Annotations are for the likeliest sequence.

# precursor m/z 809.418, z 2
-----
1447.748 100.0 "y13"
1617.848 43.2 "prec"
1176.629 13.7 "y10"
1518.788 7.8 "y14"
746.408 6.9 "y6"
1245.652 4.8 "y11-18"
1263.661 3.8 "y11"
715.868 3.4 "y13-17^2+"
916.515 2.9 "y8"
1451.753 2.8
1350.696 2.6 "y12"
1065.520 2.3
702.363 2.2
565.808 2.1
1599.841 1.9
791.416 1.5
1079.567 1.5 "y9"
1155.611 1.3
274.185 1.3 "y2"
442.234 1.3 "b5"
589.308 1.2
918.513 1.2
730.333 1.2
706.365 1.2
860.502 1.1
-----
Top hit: VAPSSPYGITLEEVR (90%)
Modified residues: none
Elemental formula: C72H116N18O24
Calculated monoisotopic mass: 1616.8410 Da
Bond coverage: 9 of 14
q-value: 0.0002

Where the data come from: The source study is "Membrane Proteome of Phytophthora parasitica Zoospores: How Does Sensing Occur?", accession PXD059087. The sample was sourced from Phytophthora nicotianae. Experimental condition: material: zoospore flagella membrane fraction; time: zoospore stage; medium: V8 liquid medium, then 2% water agar for 7 days, zoospores released in water; extract: membrane-enriched (Mem-PER), SDS-PAGE gel band in-gel tryptic digest. Cleaved with trypsin. Mass spectrometer: timsTOF Pro.